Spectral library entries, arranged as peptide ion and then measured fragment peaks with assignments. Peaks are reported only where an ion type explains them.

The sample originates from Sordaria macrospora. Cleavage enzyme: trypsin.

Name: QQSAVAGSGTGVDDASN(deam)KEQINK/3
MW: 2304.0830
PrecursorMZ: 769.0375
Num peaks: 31
159.08 7 internal-SA
239.11 20 b2-H2O
240.10 38 b2-NH3
240.13 6 internal-KE-H2O
244.13 8 y2-NH3
257.13 31 b2
258.15 5 internal-KE
261.16 56 y2
303.13 6 internal-GSGT
327.13 40 b3-NH3
374.24 11 y3
397.19 7 b4-H2O
398.17 100 b4-NH3
496.25 24 b5-H2O
497.24 47 b5-NH3
502.30 10 y4
567.29 12 b6-H2O
625.30 9 b7-NH3
631.34 23 y5
759.43 32 y6
860.92 8 y17(2+)
874.46 21 y7
926.43 15 b11-H2O
945.94 11 y19(2+)
961.50 31 y8
1025.50 12 b12-H2O
1032.53 31 y9
1147.55 12 y10
1262.60 53 y11
1418.66 18 y13
1791.84 70 y18
Match probability: 0.99

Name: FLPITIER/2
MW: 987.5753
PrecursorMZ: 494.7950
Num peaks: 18
86.10 25 immonium L/I
120.08 54 immonium F
175.12 11 y1
183.15 58 internal-LP-CO
211.14 22 internal-LP
215.14 1 internal-IT
233.16 65 a2
261.16 12 b2
287.13 1 y2-NH3
304.16 2 y2
312.19 6 internal-PIT
355.71 3 y6-H2O(2+)
364.72 18 y6(2+)
417.24 7 y3
501.26 2 y4-NH3
518.29 100 y4
631.38 34 y5
728.43 92 y6
Match probability: 0.99

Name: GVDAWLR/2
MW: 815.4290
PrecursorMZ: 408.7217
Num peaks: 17
72.08 22 immonium V
86.10 8 immonium L/I
129.10 100 a2
157.10 25 b2
159.08 3 internal-DA-CO
159.09 6 immonium W
175.12 13 y1
187.07 1 internal-DA
215.10 1 internal-VD
271.18 4 y2-NH3
272.12 7 b3
288.20 5 y2
373.15 4 internal-DAW
457.26 2 y3-NH3
474.28 13 y3
545.32 19 y4
660.34 32 y5
Match probability: 0.99

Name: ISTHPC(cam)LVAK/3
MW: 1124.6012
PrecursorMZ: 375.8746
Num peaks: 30
84.08 10 immonium K-NH3
86.10 100 immonium L/I
110.07 34 immonium H
129.10 14 y1-H2O
130.09 10 y1-NH3
147.11 14 y1
173.13 5 a2
200.14 3 y2-H2O
201.12 3 b2
211.12 1 internal-TH-CO
218.15 11 y2
230.10 1 internal-PC(cam)-CO
235.12 2 internal-HP
239.11 8 internal-TH
258.09 8 internal-PC(cam)
308.13 8 internal-STH-H2O
317.22 4 y3
326.15 13 internal-STH
344.20 3 y6(2+)
371.17 14 internal-PC(cam)L
412.73 14 y7(2+)
430.30 4 y4
470.24 11 internal-PC(cam)LV
506.77 9 y9(2+)
541.28 4 internal-PC(cam)LVA
590.33 6 y5
668.31 1 a6
687.38 74 y6
696.31 10 b6
824.44 4 y7
Match probability: 0.99

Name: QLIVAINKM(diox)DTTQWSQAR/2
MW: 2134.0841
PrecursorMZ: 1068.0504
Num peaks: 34
175.12 15 y1
214.15 26 a2
224.14 13 b2-H2O
242.15 66 b2
246.16 7 y2
284.20 5 internal-IVA
327.24 4 a3
337.22 8 b3-H2O
338.21 19 b3-NH3
355.23 69 b3
374.22 5 y3
397.28 11 internal-LIVA
436.29 6 b4-H2O
437.28 37 b4-NH3
454.30 15 b4
461.25 21 y4
507.33 9 b5-H2O
508.31 36 b5-NH3
525.34 33 b5
638.42 7 b6
647.33 29 y5
775.38 8 y6
841.39 7 y14(2+)
977.48 51 y8
1059.55 68 parent-NH3(2+)
1092.50 17 y9
1255.53 32 y10
1383.63 29 y11
1497.69 73 y12
1610.78 37 y13
1681.80 75 y14
1682.80 100 y14 isotope
1780.85 19 y15
1893.93 13 y16
Match probability: 0.90